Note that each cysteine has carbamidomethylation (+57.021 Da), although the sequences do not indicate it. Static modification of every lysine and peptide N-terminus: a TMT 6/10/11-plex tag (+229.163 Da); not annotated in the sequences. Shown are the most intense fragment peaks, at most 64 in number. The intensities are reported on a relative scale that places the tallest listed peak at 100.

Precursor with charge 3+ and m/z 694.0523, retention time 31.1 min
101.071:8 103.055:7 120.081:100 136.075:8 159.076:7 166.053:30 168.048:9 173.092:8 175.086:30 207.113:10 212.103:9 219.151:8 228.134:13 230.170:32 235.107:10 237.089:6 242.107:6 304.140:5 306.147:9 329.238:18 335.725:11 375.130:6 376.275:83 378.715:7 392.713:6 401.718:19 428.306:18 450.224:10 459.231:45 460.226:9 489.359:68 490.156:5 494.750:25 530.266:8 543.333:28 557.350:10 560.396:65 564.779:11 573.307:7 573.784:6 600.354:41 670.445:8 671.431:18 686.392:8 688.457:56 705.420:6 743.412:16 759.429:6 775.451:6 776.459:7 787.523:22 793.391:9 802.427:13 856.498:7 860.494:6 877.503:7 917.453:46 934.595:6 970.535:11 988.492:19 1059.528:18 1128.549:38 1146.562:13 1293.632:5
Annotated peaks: 101.071: imm Q, 120.081: imm F, 159.076: AS internal, 207.113: SF-CO internal, 228.134: VQ internal, 230.170: tag ion, 235.107: SF internal, 306.147: ASF internal, 329.238: b1, 375.130: DGW(+15.99) internal, 376.275: y1, 428.306: b2, 489.359: y2, 490.156: DGW(+15.99)D internal, 543.333: b3, 560.396: y3, 600.354: b4, 670.445: y4-H2O, 671.431: y4-NH3, 688.457: y4, 787.523: y5, 802.427: b5, 917.453: b6, 934.595: y6, 988.492: b7, 1059.528: b8, 1128.549: b9-H2O, 1146.562: b9, 1293.632: b10
Suggested sequence: VVDGW(+15.99)DAASFVQALK 90%
PTMs: oxidation on W5
Share of listed intensity explained: 67%
Cleavages seen: 14 of 14
Precursor neutral mass: 2079.135 Da

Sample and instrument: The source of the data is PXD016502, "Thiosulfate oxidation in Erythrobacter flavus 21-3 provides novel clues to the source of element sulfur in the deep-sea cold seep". The material is from Qipengyuania flava. Conditions of this sample: strain: 21-3; genome: CP032228; material: cells; genotype: wild type; medium: 2216E marine broth in artificial seawater. Proteolysis: trypsin. Acquired on Q Exactive Plus with HCD.